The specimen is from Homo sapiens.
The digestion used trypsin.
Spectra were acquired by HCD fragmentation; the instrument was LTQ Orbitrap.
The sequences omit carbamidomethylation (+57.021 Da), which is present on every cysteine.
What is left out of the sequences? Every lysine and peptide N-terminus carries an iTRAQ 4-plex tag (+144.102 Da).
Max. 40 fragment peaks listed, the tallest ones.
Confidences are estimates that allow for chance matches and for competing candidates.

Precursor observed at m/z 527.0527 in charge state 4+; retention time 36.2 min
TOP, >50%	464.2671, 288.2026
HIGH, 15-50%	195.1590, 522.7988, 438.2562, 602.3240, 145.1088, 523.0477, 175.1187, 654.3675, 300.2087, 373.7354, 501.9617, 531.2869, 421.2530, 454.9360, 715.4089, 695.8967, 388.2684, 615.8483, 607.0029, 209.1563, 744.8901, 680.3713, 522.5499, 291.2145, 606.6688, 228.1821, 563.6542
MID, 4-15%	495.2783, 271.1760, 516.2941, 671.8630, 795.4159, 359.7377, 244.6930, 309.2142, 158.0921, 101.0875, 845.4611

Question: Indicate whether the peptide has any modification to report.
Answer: No, nothing to report.

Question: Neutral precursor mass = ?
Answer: 2104.182 Da [(m/z − 1.00728) × 4].

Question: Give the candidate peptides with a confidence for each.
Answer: KVTEENKELANELR, 99%

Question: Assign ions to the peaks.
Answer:
175.1187  y1
288.2026  y2
531.2869  y4
602.3240  y5
715.4089  y6
615.8483  y9 2+
680.3713  y10 2+
744.8901  y11 2+
795.4159  y12 2+
209.1563  b1 2+
309.2142  b3 2+
373.7354  b4 2+
438.2562  b5 2+
495.2783  b6 2+
421.2530  b7 3+
695.8967  b8 2+
464.2671  b8 3+
501.9617  b9 3+
563.6542  b11 3+
606.6688  b12 3+
158.0921  y1-NH3
271.1760  y2-NH3
671.8630  y10-NH3 2+
300.2087  b3-H2O 2+
522.5499  parent-H2O 4+
522.7988  parent-NH3 4+
145.1088  cleaved tag
523.0477  parent-NH3 4+ iso1
607.0029  b12 3+ iso1

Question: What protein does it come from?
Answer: Thrombospondin-1 (THBS1, P07996), residues 300 to 313.

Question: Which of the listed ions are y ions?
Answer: y1, y2, y4, y5, y6, y9, y10, y11 and y12.

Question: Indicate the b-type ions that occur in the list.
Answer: b1, b3, b4, b5, b6, b7, b8, b9, b11 and b12.

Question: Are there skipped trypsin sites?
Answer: 2, C-terminal to K1 and K7.